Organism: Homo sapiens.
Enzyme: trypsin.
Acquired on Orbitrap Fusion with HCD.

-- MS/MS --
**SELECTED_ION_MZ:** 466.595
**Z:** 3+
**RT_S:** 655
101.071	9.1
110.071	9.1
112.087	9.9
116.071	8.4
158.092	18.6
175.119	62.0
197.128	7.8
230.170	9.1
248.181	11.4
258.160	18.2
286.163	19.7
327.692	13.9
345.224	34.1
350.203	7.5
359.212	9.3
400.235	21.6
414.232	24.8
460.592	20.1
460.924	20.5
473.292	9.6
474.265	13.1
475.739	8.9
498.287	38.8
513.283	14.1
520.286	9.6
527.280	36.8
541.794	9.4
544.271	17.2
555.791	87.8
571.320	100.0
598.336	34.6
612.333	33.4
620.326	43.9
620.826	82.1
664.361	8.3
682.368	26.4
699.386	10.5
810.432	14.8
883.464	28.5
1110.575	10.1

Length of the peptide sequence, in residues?
10 residues in total.

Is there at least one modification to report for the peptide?
Yes. The peptide carries the following: a TMT 6/10/11-plex tag on the N-terminus.

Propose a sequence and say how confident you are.
[TMT6plex]-ERPSQPEGLR
Chance of being right: 99%
Alternative assignments: none in contention

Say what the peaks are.
175.12 [y1 +R] | 345.22 [y3 +GL] | 474.27 [y4 +E] | 571.32 [y5 +P] | 286.16 [y5²⁺] | 883.46 [y8 +PSQ] | 520.29 [y9²⁺ +R] | 359.21 [b1 +[TMT6plex]-E] | 258.16 [b2²⁺ +R] | 350.20 [b4²⁺ +PS] | 414.23 [b5²⁺ +Q] | 527.28 [b7²⁺ +PE] | 1110.58 [b8 +G] | 555.79 [b8²⁺] | 612.33 [b9²⁺ +L] | 158.09 [y1-NH3] | 498.29 [b2-NH3] | 682.37 [b4-NH3] | 810.43 [b5-NH3] | 460.59 [parent-H2O³⁺] | 460.92 [parent-NH3³⁺] | 699.39 [parent²⁺] | 101.07 [immonium Q] | 112.09 [immonium R-NH3] | 230.17 [tag ion]

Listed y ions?
y1, y3, y4, y5, y8 and y9.

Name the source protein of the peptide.
Eukaryotic translation initiation factor 4 gamma 1 (EIF4G1, Q04637), residues 1196 to 1205.

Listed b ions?
b1, b2, b4, b5, b7, b8 and b9.

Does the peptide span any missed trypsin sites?
It has none.